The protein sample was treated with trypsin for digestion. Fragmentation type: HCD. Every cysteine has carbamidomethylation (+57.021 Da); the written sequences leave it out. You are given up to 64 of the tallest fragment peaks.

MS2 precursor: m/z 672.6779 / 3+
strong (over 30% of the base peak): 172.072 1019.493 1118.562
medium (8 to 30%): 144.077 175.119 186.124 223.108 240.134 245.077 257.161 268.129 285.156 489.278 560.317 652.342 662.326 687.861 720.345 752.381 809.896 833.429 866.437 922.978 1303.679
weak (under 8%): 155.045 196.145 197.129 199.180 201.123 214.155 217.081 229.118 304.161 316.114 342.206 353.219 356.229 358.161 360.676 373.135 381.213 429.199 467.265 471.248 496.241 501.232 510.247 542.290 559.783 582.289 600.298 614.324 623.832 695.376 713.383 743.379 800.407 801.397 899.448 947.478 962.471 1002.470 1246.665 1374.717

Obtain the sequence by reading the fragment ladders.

The neutral mass of the precursor (m/z 672.6779, 3+) is 2015.012 Da.

We read the y series from the C-terminus, starting from water plus a proton (19.018):
y1 175.119: +156.101 = R
y2 304.161: +129.042 = E
y4 489.278: +185.117 = a gap, perhaps G + K
y5 560.317: +71.039 = A
y6 720.345: +160.028 = C(+57.02)
y7 833.429: +113.084 = L/I
y8 962.471: +129.042 = E
y9 1019.493: +57.022 = G
y10 1118.562: +99.069 = V
y11 1246.665: +128.103 = K
y12 1303.679: +57.014 = G
y13 1374.717: +71.038 = A
Last y ion to MH+: 641.30 = a gap of unknown composition

b-ion series, N-terminus onward, starting at 1.007 (a proton):
b ion 172.072: +171.065 = a gap, perhaps G + N
b ion 285.156: +113.084 = L/I

Given the precursor mass, the b ion at 285.156 and the y ion at 1374.717 break bonds that are 357.15 apart: a gap of unknown composition

Partial sequence: [gap 171.065]L[gap 357.15]AGKVGELCA[gap 185.117]ER. L = Leu or Ile.

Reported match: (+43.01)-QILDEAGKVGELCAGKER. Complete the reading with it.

(+43.01)-Q weighs 171.064, for the gap of 171.065.
LDE weighs 357.154, for the gap of 357.15.
GK weighs 185.116, for the gap of 185.117.
Total: 2015.011 Da calculated, 2015.012 Da from the precursor.

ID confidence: 99%
Ion assignments: 175.119 is y1; 304.161 is y2; 489.278 is y4; 560.317 is y5; 720.345 is y6; 360.676 is y6++; 833.429 is y7; 962.471 is y8; 1019.493 is y9; 510.247 is y9++; 1118.562 is y10; 559.783 is y10++; 1246.665 is y11; 623.832 is y11++; 1303.679 is y12; 652.342 is y12++; 1374.717 is y13; 687.861 is y13++; 752.381 is y14++; 809.896 is y15++; 866.437 is y16++; 922.978 is y17++; 172.072 is b1; 285.156 is b2; 1002.470 is y9-NH3; 743.379 is y14-H2O++; 268.129 is b2-NH3; 381.213 is b3-NH3; 496.241 is b4-NH3; 144.077 is a1; 257.161 is a2; 186.124 is GK internal; 201.123 is LD-CO internal; 217.081 is DE-CO internal; 229.118 is LD internal; 245.077 is DE internal; 316.114 is DEA internal; 356.229 is AGKV internal; 358.161 is LDE internal; 373.135 is DEAG internal; 429.199 is LDEA internal; 471.248 is ILDE internal